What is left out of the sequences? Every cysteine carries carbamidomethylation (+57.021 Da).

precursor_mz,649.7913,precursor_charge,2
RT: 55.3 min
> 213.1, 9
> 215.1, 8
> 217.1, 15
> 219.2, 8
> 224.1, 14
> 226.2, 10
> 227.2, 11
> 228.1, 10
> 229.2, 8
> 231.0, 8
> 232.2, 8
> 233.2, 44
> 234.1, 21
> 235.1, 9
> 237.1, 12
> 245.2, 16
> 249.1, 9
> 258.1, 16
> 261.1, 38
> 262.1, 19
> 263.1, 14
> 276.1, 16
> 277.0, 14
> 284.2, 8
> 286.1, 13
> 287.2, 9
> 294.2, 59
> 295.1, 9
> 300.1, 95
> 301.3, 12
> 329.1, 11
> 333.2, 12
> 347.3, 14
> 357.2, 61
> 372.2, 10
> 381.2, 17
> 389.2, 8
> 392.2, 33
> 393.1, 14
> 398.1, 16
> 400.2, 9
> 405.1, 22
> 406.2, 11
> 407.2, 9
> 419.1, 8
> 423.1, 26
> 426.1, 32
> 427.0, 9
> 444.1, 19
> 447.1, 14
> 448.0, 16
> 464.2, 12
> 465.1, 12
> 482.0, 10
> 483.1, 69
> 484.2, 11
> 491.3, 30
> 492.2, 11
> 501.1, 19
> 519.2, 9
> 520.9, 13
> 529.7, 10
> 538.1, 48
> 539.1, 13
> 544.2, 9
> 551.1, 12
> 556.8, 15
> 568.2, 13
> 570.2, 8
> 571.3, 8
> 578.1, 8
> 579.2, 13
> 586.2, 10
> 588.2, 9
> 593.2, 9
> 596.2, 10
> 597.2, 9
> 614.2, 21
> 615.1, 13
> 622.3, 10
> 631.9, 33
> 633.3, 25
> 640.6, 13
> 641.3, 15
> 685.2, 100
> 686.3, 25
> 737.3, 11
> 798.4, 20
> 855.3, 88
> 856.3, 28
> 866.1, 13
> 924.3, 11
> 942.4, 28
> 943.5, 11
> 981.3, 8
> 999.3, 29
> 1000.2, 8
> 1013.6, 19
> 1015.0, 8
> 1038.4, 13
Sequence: [Gln->pyro-Glu]-QGMGSGLFDEFK (almost certain)
Modifications: cyclisation to pyroglutamate on the N-terminus
Calculated mass: 1297.5649 Da
Mass error: +2.4 ppm
Matched intensity: 48%
Backbone bonds with an ion: 8 of 11
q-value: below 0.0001
Source protein: Polyketide biosynthesis malonyl CoA-acyl carrier protein transacylase PksC (pksC, O34825)
Protein's organism: Bacillus subtilis
Precursor neutral mass: 1297.568 Da
Marked peaks: 276.1 [y(2)-H2O+], 294.2 [y(2)+], 300.1 [b(3)+], 329.1 [a(4)+], 357.2 [b(4)+], 405.1 [y(3)-H2O+], 419.1 [y(7)-H2O++], 423.1 [y(3)+], 426.1 [b(5)-H2O+], 444.1 [b(5)+], 483.1 [b(6)-H2O+], 484.2 [b(6)-H2O+ isotope], 501.1 [b(6)+], 538.1 [y(4)+], 539.1 [y(4)+ isotope], 596.2 [b(7)-H2O+], 614.2 [b(7)+], 640.6 [precursor-H2O++], 685.2 [y(5)+], 686.3 [y(5)+ isotope], 798.4 [y(6)+], 855.3 [y(7)+], 856.3 [y(7)+ isotope], 942.4 [y(8)+], 943.5 [y(8)+ isotope], 999.3 [y(9)+], 1000.2 [y(9)+ isotope]

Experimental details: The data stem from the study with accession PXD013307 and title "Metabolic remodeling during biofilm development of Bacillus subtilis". The sample analysed here came from Bacillus subtilis subsp. subtilis NCIB 3610 = ATCC 6051 = DSM 10. Time-resolved study of metabolic remodeling during pellicle biofilm development in Bacillus subtilis, combining metabolomics, transcriptomics and proteomics. Biofilm cells were sampled at time points from 8 to 32 hours of growth; these runs are proteomic analyses of late biofilm time points. Experimental condition: strain: NCIB 3610; material: pellicle biofilm cells; time: 32 h. Digestion of the proteins employed trypsin. Spectra were acquired by HCD fragmentation. Fragments were measured at unit resolution, so match them within 0.5 m/z.